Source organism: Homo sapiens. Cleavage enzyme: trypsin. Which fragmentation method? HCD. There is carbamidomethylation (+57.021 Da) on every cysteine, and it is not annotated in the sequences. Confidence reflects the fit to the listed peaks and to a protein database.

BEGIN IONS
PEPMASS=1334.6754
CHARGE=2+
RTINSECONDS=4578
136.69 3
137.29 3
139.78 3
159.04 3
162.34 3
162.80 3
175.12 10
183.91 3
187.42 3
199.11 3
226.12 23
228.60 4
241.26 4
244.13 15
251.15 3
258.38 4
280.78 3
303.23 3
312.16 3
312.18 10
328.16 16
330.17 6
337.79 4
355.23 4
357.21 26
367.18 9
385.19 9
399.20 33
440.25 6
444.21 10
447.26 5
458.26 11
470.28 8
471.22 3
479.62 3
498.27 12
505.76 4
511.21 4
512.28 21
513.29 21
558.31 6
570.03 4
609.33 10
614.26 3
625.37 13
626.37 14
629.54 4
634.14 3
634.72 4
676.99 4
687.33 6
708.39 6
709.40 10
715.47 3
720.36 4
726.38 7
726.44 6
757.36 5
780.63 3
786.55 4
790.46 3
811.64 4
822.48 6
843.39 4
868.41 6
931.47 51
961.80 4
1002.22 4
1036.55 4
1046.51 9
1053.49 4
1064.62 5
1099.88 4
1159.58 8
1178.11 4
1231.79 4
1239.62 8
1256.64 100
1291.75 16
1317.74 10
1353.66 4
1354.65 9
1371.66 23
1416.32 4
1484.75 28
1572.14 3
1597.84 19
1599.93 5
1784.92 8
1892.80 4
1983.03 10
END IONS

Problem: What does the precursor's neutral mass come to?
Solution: Applying (m/z − 1.00728) × 2 yields 2667.336 Da.

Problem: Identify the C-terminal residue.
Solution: Arginine, symbol R.

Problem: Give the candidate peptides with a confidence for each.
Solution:
1. [Carbamyl]-SILTDNPTWIIDPIDGTTNFVHR, probability 99%

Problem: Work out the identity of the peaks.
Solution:
y1 175.12
int(PT) 199.11
b2-H2O 226.12
b2 244.13
int(LTD-H2O) 312.16
y2 312.18
int(LTD) 330.17
b3 357.21
int(PTW-H2O) 367.18
int(PTW) 385.19
b4-H2O 440.25
int(LTDN) 444.21
b4 458.26
int(PTWI) 498.27
y4 558.31
b6 687.33
int(PTWIID) 726.38
y8 931.47
y9 1046.51
b9-H2O 1053.49
y10 1159.58
y11-NH3 1239.62
y11 1256.64
y12-H2O 1353.66
y12 1371.66
y13 1484.75
y14 1597.84

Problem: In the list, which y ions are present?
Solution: y1, y2, y4, y8, y9, y10, y11, y12, y13 and y14.

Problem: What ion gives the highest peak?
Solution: At m/z 1256.64: y11, corresponding to the last 11 residues (PIDGTTNFVHR), charge 1+.

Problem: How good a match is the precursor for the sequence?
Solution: The theoretical value, m/z 1334.6719, yields a relative error of +2.6 ppm.